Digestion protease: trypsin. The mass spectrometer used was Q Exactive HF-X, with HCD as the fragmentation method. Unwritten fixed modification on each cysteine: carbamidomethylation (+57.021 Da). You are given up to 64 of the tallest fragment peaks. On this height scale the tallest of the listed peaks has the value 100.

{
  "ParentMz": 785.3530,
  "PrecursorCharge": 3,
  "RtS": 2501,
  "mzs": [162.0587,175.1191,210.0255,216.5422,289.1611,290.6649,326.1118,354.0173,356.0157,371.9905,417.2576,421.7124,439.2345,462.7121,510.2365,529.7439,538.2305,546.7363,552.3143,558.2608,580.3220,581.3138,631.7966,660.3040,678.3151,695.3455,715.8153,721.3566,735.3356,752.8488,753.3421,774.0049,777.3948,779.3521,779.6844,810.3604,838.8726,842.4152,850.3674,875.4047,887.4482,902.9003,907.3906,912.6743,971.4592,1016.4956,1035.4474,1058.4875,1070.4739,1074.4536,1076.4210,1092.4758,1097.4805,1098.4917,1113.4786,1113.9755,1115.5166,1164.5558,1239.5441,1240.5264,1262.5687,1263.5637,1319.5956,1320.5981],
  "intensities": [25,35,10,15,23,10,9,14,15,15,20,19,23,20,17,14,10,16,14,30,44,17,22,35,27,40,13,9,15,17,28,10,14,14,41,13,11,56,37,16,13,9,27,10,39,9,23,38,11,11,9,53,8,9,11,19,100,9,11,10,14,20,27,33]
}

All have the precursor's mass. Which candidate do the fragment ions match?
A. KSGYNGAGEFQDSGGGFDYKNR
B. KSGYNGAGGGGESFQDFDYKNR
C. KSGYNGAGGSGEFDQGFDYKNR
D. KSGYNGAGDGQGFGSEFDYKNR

D, peptide KSGYNGAGDGQGFGSEFDYKNR.

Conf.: secure
Matched peaks: 1115.52 y9, 842.42 y6, 1092.48 b12, 580.32 y4, 779.68 precursor-NH3 3+, 695.35 y5, 971.46 y7, 1058.49 y8, 850.37 b9, 660.30 y11 2+, 175.12 y1, 1320.60 y11 isotope, 558.26 y9 2+, 1319.60 y11, 907.39 b10, 678.32 b7, 289.16 y2, 1035.45 b11, 631.80 y10 2+, 1263.56 y10 isotope, 417.26 y3, 421.71 y6 2+, 1113.98 y21 2+ isotope, 752.85 y13 2+, 546.74 b12 2+, 735.34 b8, 1262.57 y10, 779.35 precursor-H2O 3+, 529.74 y8 2+, 810.36 y14 2+, 715.82 y12-NH3 2+, 1113.48 y21 2+, 1074.45 b12-H2O, 838.87 y15 2+, 1239.54 b13, 290.66 y4 2+, 538.23 b12-NH3 2+, 1098.49 y9-NH3, 902.90 y17 2+, 1097.48 y9-H2O